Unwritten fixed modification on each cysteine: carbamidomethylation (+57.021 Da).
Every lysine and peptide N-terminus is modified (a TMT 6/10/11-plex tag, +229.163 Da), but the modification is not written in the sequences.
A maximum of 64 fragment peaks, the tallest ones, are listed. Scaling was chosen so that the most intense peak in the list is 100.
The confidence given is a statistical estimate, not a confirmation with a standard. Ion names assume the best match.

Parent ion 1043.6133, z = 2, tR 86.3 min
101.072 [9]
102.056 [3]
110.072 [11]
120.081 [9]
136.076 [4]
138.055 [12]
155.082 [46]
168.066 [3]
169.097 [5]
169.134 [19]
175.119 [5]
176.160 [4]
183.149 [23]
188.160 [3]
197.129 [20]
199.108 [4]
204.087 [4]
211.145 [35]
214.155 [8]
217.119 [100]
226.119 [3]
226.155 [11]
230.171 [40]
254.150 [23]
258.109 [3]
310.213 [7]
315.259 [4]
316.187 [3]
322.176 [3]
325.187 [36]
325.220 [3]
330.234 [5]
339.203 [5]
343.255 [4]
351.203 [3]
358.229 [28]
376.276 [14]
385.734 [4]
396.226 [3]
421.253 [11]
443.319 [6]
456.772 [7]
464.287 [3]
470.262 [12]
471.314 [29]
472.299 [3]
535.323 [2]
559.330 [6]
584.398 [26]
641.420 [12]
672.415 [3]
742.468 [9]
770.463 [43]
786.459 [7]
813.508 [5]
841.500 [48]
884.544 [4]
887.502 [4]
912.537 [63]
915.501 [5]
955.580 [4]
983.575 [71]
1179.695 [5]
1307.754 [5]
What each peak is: imm(Q) (101.07) | y1-H2O (102.06) | internal PG (155.08) | internal AP (169.10) | internal PV-CO (169.13) | internal PL-CO (183.15) | internal PV (197.13) | y2-H2O (199.11) | internal PL (211.15) | y2 (217.12) | internal QP (226.12) | tag ion (230.17) | internal VPG (254.15) | internal GEA (258.11) | internal PLV (310.21) | y3 (316.19) | internal PVQ (325.19) | a1 (330.23) | internal QPL (339.20) | internal PGVP (351.20) | b1 (358.23) | internal APVQ (396.23) | a2 (443.32) | internal PLVPG (464.29) | y5 (470.26) | b2 (471.31) | internal PVQPL (535.32) | b3 (584.40) | b4 (641.42) | a5 (742.47) | b5 (770.46) | a6 (813.51) | b6 (841.50) | a7 (884.54) | b7 (912.54) | a8 (955.58) | b8 (983.58) | b10 (1179.70) | b11 (1307.75)
Leading candidate: QILGEAAAPVQPLVPGVPT
Probability correct: 99%
PTMs: only the fixed ones
Monoisotopic mass: 2085.2037 Da
Mass error: +4.0 ppm
Bond coverage: 13 of 18
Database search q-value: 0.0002
Protein's organism: Mus musculus
Measured neutral mass: 2085.212 Da
Order not shown by the fragments: P9-V10, P12-V14, P15-G16, P18-T19

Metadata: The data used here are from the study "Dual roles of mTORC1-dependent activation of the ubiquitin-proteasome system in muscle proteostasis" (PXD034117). Taxonomy: Mus musculus. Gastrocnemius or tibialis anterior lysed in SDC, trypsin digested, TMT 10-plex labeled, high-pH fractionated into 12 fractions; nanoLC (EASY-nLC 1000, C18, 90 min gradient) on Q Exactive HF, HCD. Recorded for this sample: material: skeletal muscle. Proteins were digested with trypsin. Instrument of acquisition: Q Exactive HF.